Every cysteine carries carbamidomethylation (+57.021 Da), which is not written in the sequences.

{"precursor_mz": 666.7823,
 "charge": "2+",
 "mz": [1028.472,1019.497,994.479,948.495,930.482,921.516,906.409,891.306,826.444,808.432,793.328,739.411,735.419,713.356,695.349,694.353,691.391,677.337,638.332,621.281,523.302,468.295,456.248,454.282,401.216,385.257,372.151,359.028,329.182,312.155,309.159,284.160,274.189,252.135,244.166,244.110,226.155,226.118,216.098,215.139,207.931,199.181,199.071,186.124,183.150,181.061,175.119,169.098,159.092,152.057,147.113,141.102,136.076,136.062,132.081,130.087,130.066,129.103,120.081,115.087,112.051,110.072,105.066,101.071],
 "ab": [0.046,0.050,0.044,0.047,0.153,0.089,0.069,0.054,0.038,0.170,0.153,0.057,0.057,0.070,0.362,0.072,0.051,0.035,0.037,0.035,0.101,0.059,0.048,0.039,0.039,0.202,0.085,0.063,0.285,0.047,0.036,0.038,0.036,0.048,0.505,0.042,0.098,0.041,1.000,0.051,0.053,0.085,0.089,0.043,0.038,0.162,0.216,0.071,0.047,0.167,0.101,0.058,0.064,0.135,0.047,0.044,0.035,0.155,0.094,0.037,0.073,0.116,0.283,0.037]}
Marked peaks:
175.12	y1
385.26	y3
891.31	y7
216.10	b2
329.18	b3
454.28	y4-H3PO4
621.28	y5-H3PO4
793.33	y7-H3PO4
906.41	y8-H3PO4
1019.50	y9-H3PO4
199.07	b2-NH3
312.16	b3-NH3
101.07	Q immonium
Proposed sequence: SQLIGDS[Phospho]S[Phospho]PIR
ID confidence: 99%
Alternative assignments: none in contention
Modified residues: phosphorylation on S7 and phosphorylation on S8; Intensity explained: 33%; Bonds covered: 5 of 10; Precursor neutral mass: 1331.550 Da; Residues whose order the peaks leave open: S1-Q2, G5-S8, P9-I10

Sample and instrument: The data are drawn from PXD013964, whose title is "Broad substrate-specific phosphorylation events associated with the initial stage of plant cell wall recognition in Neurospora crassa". Organism: Neurospora crassa. Conditions of this sample: strain: FGSC 2489; genotype: wild type; medium: Vogel's salts, pre-grown on 2% sucrose; treatment: glucomannodextrins; dose: 2 mM; time: 2 minute; extract: IMAC phosphopeptide enrichment. Proteins were cut into peptides with trypsin. Spectra from Q Exactive.